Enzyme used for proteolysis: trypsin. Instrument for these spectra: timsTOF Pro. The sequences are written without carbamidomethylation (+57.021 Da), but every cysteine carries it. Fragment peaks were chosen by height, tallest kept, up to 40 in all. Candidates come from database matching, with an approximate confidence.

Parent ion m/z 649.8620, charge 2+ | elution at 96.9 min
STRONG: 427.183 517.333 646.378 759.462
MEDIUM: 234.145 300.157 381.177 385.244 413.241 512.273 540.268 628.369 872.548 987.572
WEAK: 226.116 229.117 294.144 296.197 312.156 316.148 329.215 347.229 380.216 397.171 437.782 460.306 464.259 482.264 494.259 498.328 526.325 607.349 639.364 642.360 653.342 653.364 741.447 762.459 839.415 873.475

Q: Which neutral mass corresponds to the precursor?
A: Evaluating 2 × (m/z − 1.00728) gives 1297.709 Da.

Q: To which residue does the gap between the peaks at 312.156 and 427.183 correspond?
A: Here the gap is 115.027, a match for aspartate (D) with its residue mass of 115.027.

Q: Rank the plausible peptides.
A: [-17.0265]-QSLDLLEGLISK (99%)

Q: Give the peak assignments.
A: 427.183 is b4, 646.378 is y6, 759.462 is y7, 517.333 is y5, 872.548 is y8, 540.268 is b5, 987.572 is y9, 234.145 is y2, 628.369 is y6-H2O, 413.241 is internal LLEG, 512.273 is a5, 300.157 is internal LEG, 839.415 is b8, 347.229 is y3, 329.215 is y3-H2O, 312.156 is b3, 229.117 is internal LD, 741.447 is y7-H2O, 294.144 is b3-H2O, 316.148 is internal SLD